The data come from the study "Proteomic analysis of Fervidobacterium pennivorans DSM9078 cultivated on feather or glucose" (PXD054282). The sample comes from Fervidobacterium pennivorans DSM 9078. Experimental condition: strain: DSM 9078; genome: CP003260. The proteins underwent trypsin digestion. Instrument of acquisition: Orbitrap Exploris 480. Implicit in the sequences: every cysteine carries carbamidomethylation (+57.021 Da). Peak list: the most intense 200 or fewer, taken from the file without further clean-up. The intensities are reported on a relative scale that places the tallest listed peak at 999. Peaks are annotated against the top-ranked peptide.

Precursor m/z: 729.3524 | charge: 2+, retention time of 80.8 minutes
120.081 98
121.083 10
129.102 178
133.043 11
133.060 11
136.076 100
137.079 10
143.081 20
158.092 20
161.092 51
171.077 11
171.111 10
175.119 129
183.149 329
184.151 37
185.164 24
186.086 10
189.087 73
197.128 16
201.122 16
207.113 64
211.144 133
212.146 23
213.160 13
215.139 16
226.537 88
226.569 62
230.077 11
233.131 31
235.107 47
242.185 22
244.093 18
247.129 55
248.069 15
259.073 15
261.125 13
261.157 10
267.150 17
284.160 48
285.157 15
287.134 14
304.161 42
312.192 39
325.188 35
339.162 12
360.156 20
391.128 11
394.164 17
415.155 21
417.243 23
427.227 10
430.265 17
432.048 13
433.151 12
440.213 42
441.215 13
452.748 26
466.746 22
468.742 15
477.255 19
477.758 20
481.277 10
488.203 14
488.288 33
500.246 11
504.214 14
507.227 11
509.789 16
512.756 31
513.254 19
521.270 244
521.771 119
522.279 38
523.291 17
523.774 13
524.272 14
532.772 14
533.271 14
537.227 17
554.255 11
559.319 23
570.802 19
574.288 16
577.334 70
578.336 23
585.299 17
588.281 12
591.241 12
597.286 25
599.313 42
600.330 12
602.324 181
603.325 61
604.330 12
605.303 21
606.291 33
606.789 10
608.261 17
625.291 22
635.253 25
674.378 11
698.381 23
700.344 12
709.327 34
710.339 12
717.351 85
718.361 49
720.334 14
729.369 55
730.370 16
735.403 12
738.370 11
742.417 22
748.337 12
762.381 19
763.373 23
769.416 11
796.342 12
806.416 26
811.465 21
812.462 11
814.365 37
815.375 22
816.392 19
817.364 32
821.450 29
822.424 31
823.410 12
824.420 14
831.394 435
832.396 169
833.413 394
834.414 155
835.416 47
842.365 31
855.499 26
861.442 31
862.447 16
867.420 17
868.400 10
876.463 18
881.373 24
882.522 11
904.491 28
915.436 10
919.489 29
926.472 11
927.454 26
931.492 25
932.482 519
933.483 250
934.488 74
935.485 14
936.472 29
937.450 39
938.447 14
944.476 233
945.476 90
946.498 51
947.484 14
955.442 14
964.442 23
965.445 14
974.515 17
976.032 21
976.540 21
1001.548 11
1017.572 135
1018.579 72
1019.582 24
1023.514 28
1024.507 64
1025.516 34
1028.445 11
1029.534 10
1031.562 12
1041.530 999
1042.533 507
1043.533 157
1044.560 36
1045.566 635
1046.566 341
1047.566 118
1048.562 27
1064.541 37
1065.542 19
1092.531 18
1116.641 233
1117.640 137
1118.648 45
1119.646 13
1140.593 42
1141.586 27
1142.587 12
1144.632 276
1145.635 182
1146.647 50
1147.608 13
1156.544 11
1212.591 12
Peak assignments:
ion	m/z
y2 +LD	247.129
y3 +M[Oxidation]	394.164
y7	881.373
y8 +F	1028.445
b2 +TS	189.087
b4 +IK	430.265
b5 +F	577.334
b7 +PF	821.450
b8 +D	936.472
b8++	468.742
b9 +Q	1064.541
b9++	532.772
b10++ +M[Oxidation]	606.291
y4-H2O	504.214
y8-CH4SO	964.442
y9-CH4SO	1092.531
b2-H2O	171.077
b3-H2O	284.160
b5-H2O	559.319
b10-H2O++	597.286
a2	161.092
imm. F	120.081
imm. F 13C	121.083
b9++ 13C	533.271
b5 13C	578.336
b10++ 13C	606.789
y8-CH4SO 13C	965.445
b9 13C	1065.542
Top hit: TSIKFPFDQM[Oxidation]LD (0.80)